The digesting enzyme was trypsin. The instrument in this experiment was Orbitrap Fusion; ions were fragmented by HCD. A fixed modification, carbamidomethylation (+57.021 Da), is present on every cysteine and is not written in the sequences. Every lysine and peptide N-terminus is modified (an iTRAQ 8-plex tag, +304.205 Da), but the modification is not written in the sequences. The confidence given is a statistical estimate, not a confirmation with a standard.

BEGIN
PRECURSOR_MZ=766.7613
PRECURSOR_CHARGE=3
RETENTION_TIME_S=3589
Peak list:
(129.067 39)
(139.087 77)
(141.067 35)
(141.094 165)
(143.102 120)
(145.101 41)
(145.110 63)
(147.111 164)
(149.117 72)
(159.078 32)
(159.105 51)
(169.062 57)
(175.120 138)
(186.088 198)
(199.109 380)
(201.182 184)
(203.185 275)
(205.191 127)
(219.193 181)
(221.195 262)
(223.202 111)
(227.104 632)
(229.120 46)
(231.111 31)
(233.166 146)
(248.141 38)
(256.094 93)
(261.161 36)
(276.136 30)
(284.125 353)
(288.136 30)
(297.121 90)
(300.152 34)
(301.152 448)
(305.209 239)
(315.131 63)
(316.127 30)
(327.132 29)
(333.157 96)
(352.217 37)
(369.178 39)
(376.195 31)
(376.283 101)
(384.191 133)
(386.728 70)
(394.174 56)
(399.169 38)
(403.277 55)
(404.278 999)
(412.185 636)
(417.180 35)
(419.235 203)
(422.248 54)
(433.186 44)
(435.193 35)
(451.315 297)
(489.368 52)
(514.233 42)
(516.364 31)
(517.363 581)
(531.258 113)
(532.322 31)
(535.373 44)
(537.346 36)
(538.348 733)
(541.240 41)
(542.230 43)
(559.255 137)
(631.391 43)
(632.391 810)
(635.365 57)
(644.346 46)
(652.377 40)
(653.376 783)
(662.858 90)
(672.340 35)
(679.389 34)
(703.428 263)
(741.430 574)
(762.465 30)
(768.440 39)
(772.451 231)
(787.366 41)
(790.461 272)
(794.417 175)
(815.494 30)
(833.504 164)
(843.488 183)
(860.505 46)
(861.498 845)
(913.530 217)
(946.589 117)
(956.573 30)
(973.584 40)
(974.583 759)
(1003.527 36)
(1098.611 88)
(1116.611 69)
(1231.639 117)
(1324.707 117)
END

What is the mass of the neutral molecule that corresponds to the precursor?
2297.262 Da = 3 × (m/z − 1.00728).

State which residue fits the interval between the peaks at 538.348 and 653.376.
A residue mass of 115.027, that of aspartate (D), matches the observed gap of 115.028.

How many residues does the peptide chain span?
A total of 16 residues.

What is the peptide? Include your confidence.
VLN[Deamidated]ASAIPEGQFIDSK
Confidence: 0.99
Close rivals: n/a

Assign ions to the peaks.
| m/z | ion |
|---|---|
| 451.315 | y1 +K |
| 538.348 | y2 +S |
| 653.376 | y3 +D |
| 913.530 | y5 +FI |
| 1098.611 | y7 +GQ |
| 1324.707 | y9 +PE |
| 662.858 | y9++ |
| 404.278 | b1 +V |
| 517.363 | b2 +L |
| 632.391 | b3 +N[Deamidated] |
| 703.428 | b4 +A |
| 790.461 | b5 +S |
| 861.498 | b6 +A |
| 974.583 | b7 +I |
| 635.365 | y3-H2O |
| 772.451 | b5-H2O |
| 843.488 | b6-H2O |
| 956.573 | b7-H2O |
| 376.283 | a1 |
| 489.368 | a2 |
| 762.465 | a5 |
| 833.504 | a6 |
| 946.589 | a7 |
| 141.067 | AS-H2O internal |
| 159.078 | AS internal |
| 186.088 | GQ internal |
| 199.109 | PE-CO internal |
| 227.104 | PE internal |
| 229.120 | LN[Deamidated] internal |
| 233.166 | FI-CO internal |
| 248.141 | QF-CO internal |
| 261.161 | FI internal |
| 276.136 | QF internal |
| 284.125 | PEG internal |
| 297.121 | EGQ-H2O internal |
| 315.131 | EGQ internal |
| 333.157 | GQF internal |
| 412.185 | PEGQ internal |
| 559.255 | PEGQF internal |